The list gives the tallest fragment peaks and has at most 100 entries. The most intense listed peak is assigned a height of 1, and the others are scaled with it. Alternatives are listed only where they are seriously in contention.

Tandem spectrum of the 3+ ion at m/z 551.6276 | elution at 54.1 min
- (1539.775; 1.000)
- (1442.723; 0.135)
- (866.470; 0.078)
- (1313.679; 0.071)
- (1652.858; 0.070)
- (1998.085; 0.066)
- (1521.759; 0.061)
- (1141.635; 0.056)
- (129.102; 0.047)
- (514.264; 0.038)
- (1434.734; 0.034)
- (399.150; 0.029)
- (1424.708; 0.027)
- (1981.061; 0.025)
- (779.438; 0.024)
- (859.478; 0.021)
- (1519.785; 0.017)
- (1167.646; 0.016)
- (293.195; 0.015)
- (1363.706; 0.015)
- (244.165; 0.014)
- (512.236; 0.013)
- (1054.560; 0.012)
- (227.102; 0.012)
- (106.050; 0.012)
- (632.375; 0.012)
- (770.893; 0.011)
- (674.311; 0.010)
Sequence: IPEGDFKSFVRVTAS
Estimated confidence: confident, 99%
Elemental formula: C75H117N19O23
Mass error: +2.4 ppm
Matched intensity: 83%
Cleavages seen: 8 of 14
Precursor neutral mass: 1651.861 Da
Order not fixed by the main ion series: G4-D5, F6-K7, V10-A14
Matched peaks:
106.050,y1
227.102,int. PE
399.150,int. PEGD
512.236,b5
632.375,y6
674.311,int. PEGDFK
779.438,y7
866.470,y8
1141.635,y10
1313.679,y12
1424.708,y13-H2O
1442.723,y13
1521.759,y14-H2O
1539.775,y14
1652.858,parent

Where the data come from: Biological source: Bos taurus. Digestion protocol: none (no protease).